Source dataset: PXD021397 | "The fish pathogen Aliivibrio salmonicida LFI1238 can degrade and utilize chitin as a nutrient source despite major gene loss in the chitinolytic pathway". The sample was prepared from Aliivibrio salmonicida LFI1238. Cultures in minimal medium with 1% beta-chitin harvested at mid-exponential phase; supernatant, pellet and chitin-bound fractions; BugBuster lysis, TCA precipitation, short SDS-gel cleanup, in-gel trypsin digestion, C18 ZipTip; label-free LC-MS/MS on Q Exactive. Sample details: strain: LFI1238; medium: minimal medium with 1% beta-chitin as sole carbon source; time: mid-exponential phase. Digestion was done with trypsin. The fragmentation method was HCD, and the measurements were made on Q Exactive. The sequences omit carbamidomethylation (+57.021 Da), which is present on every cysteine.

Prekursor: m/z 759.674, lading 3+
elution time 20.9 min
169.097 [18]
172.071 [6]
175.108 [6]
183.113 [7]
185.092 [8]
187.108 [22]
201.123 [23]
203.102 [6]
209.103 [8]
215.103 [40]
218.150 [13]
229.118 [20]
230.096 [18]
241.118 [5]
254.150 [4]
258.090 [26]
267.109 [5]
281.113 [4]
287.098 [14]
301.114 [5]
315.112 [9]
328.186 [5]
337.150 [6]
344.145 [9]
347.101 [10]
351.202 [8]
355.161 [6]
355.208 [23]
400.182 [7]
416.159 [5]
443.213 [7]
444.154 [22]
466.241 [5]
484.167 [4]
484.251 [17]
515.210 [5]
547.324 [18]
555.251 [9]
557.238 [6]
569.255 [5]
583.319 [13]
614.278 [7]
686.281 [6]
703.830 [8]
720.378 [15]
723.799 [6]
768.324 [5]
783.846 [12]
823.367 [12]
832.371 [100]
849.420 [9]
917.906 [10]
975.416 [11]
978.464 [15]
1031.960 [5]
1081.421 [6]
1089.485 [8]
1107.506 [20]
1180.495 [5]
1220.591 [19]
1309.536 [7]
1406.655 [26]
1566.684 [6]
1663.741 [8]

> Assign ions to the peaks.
{"832.371": "y14^2", "215.103": "b2", "258.090": "int. PC", "1406.655": "y12", "355.208": "y3", "201.123": "y2-NH3", "187.108": "a2", "444.154": "int. PCGE", "229.118": "int. DL", "1107.506": "y9", "1220.591": "y10", "230.096": "int. PC-CO", "484.251": "y4", "720.378": "y6", "978.464": "y8", "287.098": "int. DGN", "218.150": "y2", "583.319": "y5", "783.846": "y13^2", "823.367": "y14-H2O^2", "975.416": "y17^2", "917.906": "y16^2", "347.101": "int. CGE", "344.145": "int. DLD", "849.420": "y7", "315.112": "int. PCG", "703.830": "y12^2", "209.103": "int. HA", "1663.741": "y14", "400.182": "int. LDGN", "614.278": "b6", "443.213": "b4", "172.071": "int. GN", "557.238": "int. PCGEL", "686.281": "int. PCGELE", "1566.684": "y13", "267.109": "int. EH", "328.186": "b3", "1031.960": "y18^2", "466.241": "y4-H2O"}

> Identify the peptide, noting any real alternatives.
VDLDGNPCGELEEEHVEHAK
How sure: confident, 99%

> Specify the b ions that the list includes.
b2, b3, b4 and b6.